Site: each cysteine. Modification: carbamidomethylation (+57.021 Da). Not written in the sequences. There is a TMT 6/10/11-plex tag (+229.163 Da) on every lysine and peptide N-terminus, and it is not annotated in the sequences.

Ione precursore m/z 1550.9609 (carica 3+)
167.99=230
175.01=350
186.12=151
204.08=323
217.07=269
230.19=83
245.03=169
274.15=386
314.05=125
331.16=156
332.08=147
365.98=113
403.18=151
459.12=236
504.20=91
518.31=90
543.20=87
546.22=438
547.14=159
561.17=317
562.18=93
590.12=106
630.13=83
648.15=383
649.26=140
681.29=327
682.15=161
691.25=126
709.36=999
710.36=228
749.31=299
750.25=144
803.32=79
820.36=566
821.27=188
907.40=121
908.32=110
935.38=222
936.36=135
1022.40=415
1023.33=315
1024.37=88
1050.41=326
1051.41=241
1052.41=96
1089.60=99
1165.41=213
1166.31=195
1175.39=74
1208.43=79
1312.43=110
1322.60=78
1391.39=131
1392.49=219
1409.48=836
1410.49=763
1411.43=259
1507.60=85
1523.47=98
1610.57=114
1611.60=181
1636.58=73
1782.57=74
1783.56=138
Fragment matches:
175.01 y1
274.15 y2
403.18 y3
504.20 y4
561.17 y5
648.15 y6
749.31 y7
820.36 y8
935.38 y9
1050.41 y10
1165.41 y11
1312.43 y12
1409.48 y13
1610.57 y15
1782.57 y17
331.16 b1
459.12 b2
230.19 b2++
546.22 b3
709.36 b4
907.40 b6
1022.40 b7
1208.43 b8
543.20 y5-H2O
691.25 b4-H2O
1507.60 b11-H3PO4
1636.58 b12-H3PO4
518.31 a3
681.29 a4
1392.49 y13-NH3 or b10-H3PO4
1523.47 y29++ or y14
547.14 b3 13C
562.18 y5 13C
649.26 y6 13C
710.36 b4 13C
750.25 y7 13C
821.27 y8 13C
936.36 y9 13C
1023.33 b7 13C
1051.41 y10 13C
1166.31 y11 13C
1410.49 y13 13C
Best hit: TQSYPTDWS(+79.97)DDESNNPFSSTDANGDSNPFDDDATSGTEVR (very low); or TQSYPTDWSDDESNNPFSS(+79.97)TDANGDSNPFDDDATSGTEVR (very low); or TQSYPTDWSDDESNNPFS(+79.97)STDANGDSNPFDDDATSGTEVR (very low); or TQSYPTDWSDDES(+79.97)NNPFSSTDANGDSNPFDDDATSGTEVR (very low)
Localization is not certain.

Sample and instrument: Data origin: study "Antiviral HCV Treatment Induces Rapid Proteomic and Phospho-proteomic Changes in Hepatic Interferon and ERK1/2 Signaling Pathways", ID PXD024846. Sampled organism(s): Homo sapiens. Recorded for this sample: material: liver biopsy; clinical group: chronic hepatitis C virus infection; treatment: before and after direct-acting antiviral therapy mixed in TMT plex. The mass spectrometer was Orbitrap Fusion. Fragment tolerance: 0.5 m/z.